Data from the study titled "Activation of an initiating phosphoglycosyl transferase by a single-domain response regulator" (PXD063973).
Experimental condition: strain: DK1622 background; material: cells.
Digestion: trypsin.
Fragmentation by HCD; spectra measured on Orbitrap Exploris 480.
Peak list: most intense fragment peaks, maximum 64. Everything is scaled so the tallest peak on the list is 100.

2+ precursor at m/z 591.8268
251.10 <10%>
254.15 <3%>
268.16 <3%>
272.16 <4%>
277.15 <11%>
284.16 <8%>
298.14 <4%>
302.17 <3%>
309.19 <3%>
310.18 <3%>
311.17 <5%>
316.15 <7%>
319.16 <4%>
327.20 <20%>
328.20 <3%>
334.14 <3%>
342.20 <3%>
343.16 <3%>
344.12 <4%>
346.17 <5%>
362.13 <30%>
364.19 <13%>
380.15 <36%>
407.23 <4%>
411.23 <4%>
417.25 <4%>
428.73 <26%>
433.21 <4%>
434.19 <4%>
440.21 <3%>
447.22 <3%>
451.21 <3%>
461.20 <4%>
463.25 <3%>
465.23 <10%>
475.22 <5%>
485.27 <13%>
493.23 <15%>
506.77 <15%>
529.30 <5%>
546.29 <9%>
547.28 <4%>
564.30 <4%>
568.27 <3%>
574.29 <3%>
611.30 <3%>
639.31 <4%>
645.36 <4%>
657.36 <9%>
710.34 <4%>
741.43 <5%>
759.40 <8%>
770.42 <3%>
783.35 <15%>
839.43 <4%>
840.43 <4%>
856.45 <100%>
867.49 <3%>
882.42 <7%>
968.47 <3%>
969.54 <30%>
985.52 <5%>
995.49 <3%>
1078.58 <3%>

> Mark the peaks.
| m/z | ion |
|---|---|
| 417.25 | y4 |
| 546.29 | y5 +E |
| 645.36 | y6 +V |
| 759.40 | y7 +N |
| 856.45 | y8 +P |
| 428.73 | y8++ |
| 969.54 | y9 +L |
| 485.27 | y9++ |
| 327.20 | b3 +NVL |
| 272.16 | y3-NH3 |
| 839.43 | y8-NH3 |
| 309.19 | b3-H2O |
| 310.18 | b3-NH3 |
| 407.23 | b4-NH3 |
| 311.17 | internal PNV |
| 343.16 | internal NVE |
| 440.21 | internal PNVE |
| 568.27 | internal PNVEQ |
| 639.31 | internal PNVEQA |

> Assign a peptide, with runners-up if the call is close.
#1 NVLPNVEQAAK	very high, 99%

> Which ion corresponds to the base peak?
Peak m/z 856.45 -> y8: the last 8 residues (PNVEQAAK), charge 1+.

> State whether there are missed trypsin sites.
Missed sites: 0.